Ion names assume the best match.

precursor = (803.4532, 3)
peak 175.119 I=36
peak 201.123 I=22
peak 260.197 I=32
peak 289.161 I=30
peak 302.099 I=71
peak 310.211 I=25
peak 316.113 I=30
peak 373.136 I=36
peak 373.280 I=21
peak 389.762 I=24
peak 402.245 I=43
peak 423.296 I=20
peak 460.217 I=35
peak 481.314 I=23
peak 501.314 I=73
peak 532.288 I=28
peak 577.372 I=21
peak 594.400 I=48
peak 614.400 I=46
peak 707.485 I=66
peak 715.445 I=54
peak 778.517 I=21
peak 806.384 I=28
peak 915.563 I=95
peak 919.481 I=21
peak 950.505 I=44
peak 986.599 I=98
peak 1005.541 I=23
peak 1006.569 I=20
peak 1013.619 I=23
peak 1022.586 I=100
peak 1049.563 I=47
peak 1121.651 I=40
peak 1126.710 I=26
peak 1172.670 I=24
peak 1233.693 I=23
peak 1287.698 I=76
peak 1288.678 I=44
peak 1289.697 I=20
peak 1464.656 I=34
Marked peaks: 175.119 = y1; 201.123 = LS internal; 289.161 = y2; 302.099 = DGE internal; 310.211 = PLV internal; 316.113 = AED internal; 373.136 = DGEA internal; 389.762 = b7++; 402.245 = y3; 423.296 = PLVI internal; 481.314 = b4; 501.314 = y4; 577.372 = b5-NH3; 594.400 = b5; 614.400 = y5; 707.485 = b6; 715.445 = y6; 778.517 = b7; 915.563 = y8; 986.599 = y9; 1005.541 = y19-NH3++; 1022.586 = b9; 1121.651 = b10; 1172.670 = y11; 1287.698 = y12
Interpretation: (+43.01)-KPLVIIAEDVDGEALSTLVLNR
Estimated probability: 99%
Mods: carbamylation on the N-terminus
Formula: C106H182N28O35
Precursor mass error: +2.3 ppm
Matched intensity: 72%
Cleavages seen: 15 of 21
Organism: Homo sapiens
Residues whose order the peaks leave open: K1-V4, E8-D9, G12-E13, L15-S16

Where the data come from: The sample was obtained from Homo sapiens. Experimental condition: strain: LoVo. Proteins were cut into peptides with trypsin. Note that fragmentation was by HCD.